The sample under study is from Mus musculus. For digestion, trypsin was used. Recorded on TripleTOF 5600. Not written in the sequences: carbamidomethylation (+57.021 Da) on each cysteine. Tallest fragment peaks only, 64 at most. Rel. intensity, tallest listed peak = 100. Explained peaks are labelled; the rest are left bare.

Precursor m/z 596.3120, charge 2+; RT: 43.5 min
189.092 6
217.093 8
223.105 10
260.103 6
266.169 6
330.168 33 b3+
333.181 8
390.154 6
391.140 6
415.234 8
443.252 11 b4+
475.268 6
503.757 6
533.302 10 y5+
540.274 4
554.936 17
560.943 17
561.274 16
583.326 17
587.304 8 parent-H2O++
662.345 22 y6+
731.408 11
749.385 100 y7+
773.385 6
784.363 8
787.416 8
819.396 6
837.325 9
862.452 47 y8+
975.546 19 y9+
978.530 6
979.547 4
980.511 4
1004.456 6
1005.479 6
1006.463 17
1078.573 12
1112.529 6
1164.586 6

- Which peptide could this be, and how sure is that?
  TDLISESLASR
How sure: secure
Also possible: none found

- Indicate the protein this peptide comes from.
  Laminin subunit alpha-1 (Lama1, P19137), residues 1937 to 1947.

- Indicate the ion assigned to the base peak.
  m/z 749.385 is labelled y7+, which refers to the last 7 residues (SESLASR), charge 1+.

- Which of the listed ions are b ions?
  b3 and b4.